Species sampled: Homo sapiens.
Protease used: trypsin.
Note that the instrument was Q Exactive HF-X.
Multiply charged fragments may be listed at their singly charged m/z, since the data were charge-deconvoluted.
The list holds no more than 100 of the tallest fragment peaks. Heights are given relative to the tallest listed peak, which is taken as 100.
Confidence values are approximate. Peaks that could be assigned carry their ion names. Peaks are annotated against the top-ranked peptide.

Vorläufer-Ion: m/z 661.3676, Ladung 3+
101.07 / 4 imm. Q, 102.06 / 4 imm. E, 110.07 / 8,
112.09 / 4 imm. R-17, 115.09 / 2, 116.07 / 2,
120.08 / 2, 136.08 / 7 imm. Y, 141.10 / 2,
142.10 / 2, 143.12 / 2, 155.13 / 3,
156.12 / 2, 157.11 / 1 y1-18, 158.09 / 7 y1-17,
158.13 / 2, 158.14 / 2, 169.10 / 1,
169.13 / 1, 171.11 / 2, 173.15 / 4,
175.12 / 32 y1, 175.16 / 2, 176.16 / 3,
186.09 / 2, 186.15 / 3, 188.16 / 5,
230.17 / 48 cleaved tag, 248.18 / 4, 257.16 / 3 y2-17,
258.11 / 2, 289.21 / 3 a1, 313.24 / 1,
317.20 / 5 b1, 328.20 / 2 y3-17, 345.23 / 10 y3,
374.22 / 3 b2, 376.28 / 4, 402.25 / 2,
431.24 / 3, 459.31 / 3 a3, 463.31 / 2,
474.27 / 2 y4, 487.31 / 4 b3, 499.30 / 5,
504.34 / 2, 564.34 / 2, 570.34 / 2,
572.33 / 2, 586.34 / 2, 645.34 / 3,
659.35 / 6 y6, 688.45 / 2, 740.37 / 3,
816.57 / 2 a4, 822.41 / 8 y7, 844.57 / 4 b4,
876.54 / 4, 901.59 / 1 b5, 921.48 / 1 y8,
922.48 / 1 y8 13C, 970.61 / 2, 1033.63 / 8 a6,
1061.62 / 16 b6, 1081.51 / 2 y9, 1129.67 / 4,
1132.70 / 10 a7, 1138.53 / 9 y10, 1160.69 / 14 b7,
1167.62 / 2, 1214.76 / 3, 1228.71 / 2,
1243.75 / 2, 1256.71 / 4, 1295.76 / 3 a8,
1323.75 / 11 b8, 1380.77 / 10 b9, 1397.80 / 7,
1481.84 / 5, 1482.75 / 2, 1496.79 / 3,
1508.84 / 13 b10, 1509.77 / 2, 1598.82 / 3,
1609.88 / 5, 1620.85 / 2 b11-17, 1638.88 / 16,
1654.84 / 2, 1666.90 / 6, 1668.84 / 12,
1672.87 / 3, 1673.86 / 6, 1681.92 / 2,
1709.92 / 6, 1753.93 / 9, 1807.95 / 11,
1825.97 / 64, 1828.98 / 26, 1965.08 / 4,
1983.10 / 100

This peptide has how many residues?
Residues: 14.

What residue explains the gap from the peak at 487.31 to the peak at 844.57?
With a residue mass of 357.26, lysine (K) with a TMT 6/10/11-plex tag matches the gap of 357.26.

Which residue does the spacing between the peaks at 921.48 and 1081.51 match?
The gap amounts to 160.03; the matching residue is cysteine (C) with carbamidomethylation at residue mass 160.03.

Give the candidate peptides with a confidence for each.
(tmt)-SGLK(tmt)GC(cam)VYGQEAVR
ID confidence: high, 99%

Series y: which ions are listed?
y1, y3, y4, y6, y7, y8, y9 and y10.

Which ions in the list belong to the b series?
b1, b2, b3, b4, b5, b6, b7, b8, b9 and b10.

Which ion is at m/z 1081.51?
The ion y9 accounts for m/z 1081.51: the last 9 residues (CVYGQEAVR), charge 1+.